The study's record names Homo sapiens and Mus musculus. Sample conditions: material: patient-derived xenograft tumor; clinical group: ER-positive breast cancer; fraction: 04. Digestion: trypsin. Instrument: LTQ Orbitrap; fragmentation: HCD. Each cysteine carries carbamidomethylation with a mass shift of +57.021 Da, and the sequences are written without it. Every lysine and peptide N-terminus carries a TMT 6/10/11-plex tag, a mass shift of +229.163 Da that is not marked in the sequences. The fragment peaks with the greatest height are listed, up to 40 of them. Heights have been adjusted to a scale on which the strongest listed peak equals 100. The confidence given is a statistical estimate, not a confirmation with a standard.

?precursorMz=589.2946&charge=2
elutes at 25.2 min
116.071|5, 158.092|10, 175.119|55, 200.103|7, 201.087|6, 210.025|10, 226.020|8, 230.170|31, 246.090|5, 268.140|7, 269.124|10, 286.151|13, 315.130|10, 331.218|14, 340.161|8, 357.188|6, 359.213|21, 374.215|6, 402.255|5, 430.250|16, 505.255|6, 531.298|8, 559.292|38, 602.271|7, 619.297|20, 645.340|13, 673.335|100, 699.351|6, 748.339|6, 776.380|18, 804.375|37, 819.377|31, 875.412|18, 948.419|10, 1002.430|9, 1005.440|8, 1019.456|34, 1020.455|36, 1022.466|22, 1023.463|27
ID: EAENMAQR, probability 0.99
Modified residues: only the fixed ones
Calculated monoisotopic mass: 1176.5760 Da
Backbone bonds with an ion: 7 of 7
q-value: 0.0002
Labelled peaks:
y1: 175.119
y3: 374.215
y4: 505.255
y5: 619.297
y6: 748.339
y7: 819.377
b1: 359.213
b2: 430.250
b3: 559.292
b4: 673.335
b5: 804.375
b6: 875.412
y1-17: 158.092
y2-17: 286.151
y3-17: 357.188
y5-17: 602.271
a1: 331.218
a2: 402.255
a3: 531.298
a4: 645.340
a5: 776.380
int. AQ: 200.103
int. AE: 201.087
int. NM: 246.090
int. AEN: 315.130
tag ion: 230.170